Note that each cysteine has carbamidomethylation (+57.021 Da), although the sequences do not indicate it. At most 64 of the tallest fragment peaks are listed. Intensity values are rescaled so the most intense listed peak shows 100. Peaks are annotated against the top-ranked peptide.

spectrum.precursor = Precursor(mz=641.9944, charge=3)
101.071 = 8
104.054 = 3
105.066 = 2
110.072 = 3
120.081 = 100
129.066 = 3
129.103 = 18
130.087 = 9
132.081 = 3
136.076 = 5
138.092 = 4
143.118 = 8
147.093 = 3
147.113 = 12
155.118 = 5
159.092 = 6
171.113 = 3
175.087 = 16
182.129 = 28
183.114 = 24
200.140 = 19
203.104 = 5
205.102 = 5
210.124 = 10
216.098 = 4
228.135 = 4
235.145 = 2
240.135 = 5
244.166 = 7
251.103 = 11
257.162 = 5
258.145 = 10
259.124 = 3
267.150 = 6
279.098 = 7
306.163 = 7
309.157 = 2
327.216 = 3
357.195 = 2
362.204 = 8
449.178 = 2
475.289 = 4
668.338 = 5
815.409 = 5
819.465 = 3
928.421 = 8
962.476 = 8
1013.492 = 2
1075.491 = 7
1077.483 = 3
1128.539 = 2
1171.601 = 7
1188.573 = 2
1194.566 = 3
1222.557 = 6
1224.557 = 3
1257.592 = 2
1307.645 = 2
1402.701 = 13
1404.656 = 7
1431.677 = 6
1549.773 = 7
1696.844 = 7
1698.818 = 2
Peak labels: 147.11 [y1] | 138.09 [y2 2+] | 362.20 [y3] | 475.29 [y4] | 1402.70 [y12] | 1549.77 [y13] | 1696.84 [y14] | 228.14 [b2] | 129.10 [y1-H2O] | 130.09 [y1-NH3] | 257.16 [y2-H2O] | 258.15 [y2-NH3] | 210.12 [b2-H2O] | 357.20 [b3-H2O] | 1171.60 [b10-H2O] | 1431.68 [b12-H2O] | 101.07 [a1] | 200.14 [a2] | 143.12 [int(GI-CO)] | 171.11 [int(GI)] | 216.10 [int(SQ)] | 327.22 [int(GIR)] | 104.05 [immonium M] | 120.08 [immonium F]
Proposed peptide: QVFFGIRPEDMELSQK - fairly confident, 90%
Mods: none
Precursor error: +2.8 ppm
Matched intensity: 54%
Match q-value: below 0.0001
Order not fixed by the main ion series: Q1-V2, G5-E12

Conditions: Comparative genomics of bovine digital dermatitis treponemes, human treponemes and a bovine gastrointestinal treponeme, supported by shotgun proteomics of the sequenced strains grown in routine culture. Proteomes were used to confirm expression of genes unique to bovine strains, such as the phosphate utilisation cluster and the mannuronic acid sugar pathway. The sample: material: cell pellet. The proteins underwent trypsin digestion. Recorded on Q Exactive.